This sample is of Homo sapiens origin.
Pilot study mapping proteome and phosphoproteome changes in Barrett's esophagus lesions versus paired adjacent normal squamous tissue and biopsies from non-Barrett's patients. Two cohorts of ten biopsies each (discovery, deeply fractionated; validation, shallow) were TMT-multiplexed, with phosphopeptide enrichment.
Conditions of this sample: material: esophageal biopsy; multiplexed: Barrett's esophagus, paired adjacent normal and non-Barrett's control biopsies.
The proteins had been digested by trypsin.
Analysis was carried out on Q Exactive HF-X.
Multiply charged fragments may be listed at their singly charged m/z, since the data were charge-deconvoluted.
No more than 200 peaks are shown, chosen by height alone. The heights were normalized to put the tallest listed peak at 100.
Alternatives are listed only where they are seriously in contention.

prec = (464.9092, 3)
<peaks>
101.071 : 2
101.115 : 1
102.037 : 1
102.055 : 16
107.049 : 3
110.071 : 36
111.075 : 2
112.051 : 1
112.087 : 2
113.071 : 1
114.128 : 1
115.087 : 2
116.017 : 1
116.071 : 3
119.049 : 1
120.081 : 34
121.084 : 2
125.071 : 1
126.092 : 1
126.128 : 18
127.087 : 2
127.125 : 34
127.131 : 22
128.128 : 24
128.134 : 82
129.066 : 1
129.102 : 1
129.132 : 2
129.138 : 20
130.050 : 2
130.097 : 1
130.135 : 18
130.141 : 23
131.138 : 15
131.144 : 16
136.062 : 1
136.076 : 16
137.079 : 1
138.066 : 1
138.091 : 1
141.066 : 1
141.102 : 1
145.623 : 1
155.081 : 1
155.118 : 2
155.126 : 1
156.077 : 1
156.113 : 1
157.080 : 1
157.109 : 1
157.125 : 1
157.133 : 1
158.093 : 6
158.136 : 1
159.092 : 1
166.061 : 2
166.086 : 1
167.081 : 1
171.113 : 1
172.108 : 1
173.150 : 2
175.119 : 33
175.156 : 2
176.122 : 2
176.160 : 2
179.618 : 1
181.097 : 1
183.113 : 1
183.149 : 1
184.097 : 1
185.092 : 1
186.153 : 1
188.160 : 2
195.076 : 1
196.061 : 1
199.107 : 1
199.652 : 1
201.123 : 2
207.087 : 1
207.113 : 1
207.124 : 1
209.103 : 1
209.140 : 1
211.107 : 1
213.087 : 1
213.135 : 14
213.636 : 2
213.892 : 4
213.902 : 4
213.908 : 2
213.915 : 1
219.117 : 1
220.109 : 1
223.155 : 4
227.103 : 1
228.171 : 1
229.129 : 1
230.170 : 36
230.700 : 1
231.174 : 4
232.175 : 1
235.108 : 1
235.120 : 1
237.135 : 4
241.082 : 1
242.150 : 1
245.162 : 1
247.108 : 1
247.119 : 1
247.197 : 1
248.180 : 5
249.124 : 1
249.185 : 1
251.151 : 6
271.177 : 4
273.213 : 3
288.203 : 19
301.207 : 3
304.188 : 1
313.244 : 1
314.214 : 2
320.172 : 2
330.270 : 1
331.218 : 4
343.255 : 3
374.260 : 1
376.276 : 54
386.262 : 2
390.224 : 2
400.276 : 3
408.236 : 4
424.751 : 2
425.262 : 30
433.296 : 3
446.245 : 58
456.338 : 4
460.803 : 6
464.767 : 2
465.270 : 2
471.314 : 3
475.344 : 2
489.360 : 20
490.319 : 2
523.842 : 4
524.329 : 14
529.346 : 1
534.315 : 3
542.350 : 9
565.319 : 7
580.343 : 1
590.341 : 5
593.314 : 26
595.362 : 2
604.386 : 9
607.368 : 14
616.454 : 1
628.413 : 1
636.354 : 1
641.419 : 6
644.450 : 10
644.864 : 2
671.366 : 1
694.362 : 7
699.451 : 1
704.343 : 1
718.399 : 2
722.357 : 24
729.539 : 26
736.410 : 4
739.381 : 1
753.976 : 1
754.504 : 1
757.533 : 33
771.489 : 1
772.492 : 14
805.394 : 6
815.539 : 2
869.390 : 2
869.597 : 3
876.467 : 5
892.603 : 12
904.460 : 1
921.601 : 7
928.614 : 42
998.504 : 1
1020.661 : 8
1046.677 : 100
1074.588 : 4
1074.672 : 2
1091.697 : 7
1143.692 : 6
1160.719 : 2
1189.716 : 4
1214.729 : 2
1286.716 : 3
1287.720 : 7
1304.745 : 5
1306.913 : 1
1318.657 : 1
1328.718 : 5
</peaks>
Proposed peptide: [TMT6plex]-TDFEM[Oxidation]VHLR
Chance of being right: 99%
Mods: a TMT 6/10/11-plex tag on the N-terminus and oxidation on M5
Monoisotopic mass: 1391.7070 Da
Matched intensity: 53%
Bonds covered: 8 of 8
From protein: Rab3 GTPase-activating protein catalytic subunit (RAB3GAP1, Q15042)
Position in protein: 188-196
Assigned peaks:
| m/z | ion |
|---|---|
| 128.134 | reporter |
| 446.245 | b2 |
| 110.071 | imm H |
| 230.170 | intact tag |
| 127.125 | reporter |
| 120.081 | imm F |
| 175.119 | y1 |
| 425.262 | y3 |
| 593.314 | b3 |
| 722.357 | b4 |
| 128.128 | reporter |
| 130.141 | reporter |
| 127.131 | reporter |
| 129.138 | reporter |
| 288.203 | y2 |
| 126.128 | reporter |
| 130.135 | reporter |
| 131.144 | reporter |
| 102.055 | imm E |
| 131.138 | reporter |
| 607.368 | y5-CH4SO |
| 213.135 | y3^2 |
| 524.329 | y4 |
| 565.319 | a3 |
| 694.362 | a4 |
| 805.394 | b5-CH4SO |
| 158.093 | y1-NH3 |
| 271.177 | y2-NH3 |
| 408.236 | y3-NH3 |
| 231.174 | intact tag+i |
| 736.410 | y6-CH4SO |
| 331.218 | b1 |
| 129.132 | reporter |
| 121.084 | imm F+i |
| 176.122 | y1+i |
| 112.087 | imm R-NH3 |
| 869.390 | b5 |
| 213.636 | y3^2+i |
| 111.075 | imm H+i |
| 671.366 | y5 |
| 157.109 | y1-H2O |
| 998.504 | y8-CH4SO |
| 704.343 | b4-H2O |
| 232.175 | intact tag+2i |
| 904.460 | b6-CH4SO |